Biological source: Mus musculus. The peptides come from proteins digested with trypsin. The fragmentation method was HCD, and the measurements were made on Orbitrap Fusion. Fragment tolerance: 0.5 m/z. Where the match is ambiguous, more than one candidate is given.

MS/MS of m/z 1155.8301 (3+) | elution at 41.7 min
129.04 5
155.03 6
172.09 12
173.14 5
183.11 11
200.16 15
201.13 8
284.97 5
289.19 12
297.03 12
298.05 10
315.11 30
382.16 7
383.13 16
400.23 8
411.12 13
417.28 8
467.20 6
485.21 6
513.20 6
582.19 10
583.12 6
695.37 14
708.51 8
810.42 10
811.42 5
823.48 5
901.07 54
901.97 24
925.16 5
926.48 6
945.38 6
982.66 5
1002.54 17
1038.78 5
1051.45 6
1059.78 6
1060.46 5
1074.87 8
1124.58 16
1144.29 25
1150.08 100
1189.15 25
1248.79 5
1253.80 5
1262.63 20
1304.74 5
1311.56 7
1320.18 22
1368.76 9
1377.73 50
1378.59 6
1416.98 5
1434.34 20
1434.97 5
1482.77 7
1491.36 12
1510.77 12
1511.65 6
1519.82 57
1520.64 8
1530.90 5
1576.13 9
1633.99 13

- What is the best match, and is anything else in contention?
  QADIGNLDDFEEDNEDDDENRVNQEEKAAK [confident]

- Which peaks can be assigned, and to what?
  1150.08 (precursor-18^3+), 1519.82 (y26^2+), 1377.73 (y23^2+), 315.11 (b3), 1189.15 (y20^2+), 1320.18 (y22^2+), 1434.34 (y24^2+), 1262.63 (y21^2+), 1002.54 (y17^2+), 1124.58 (y19^2+), 200.16 (b2 or y2-18), 695.37 (b7-17), 1633.99 (y28^2+), 411.12 (b4-17), 297.03 (b3-18), 172.09 (a2), 1510.77 (y26-18^2+), 1491.36 (y25^2+), 289.19 (y3), 183.11 (b2-17), 810.42 (b8-17), 1576.13 (y27^2+), 1368.76 (y23-18^2+), 708.51 (y12^2+), 417.28 (y4), 467.20 (b5-18), 485.21 (b5), 945.38 (y16^2+), 1530.90 (y13), 129.04 (y1-18), 811.42 (b8-17 isotope), 823.48 (y14^2+)

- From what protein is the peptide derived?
  EH domain-binding protein 1 (Ehbp1, Q69ZW3), residues 180 to 209.

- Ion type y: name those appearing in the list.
  y3, y4, y12, y13, y14, y16, y17, y19, y20, y21, y22, y23, y24, y25, y26, y27 and y28.

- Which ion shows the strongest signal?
  m/z 1150.08: precursor-18^3+, the whole peptide after loss of water.

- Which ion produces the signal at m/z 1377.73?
  The peak at m/z 1377.73 is assigned to y23^2+, which represents the last 23 residues (DDFEEDNEDDDENRVNQEEKAAK), charge 2+.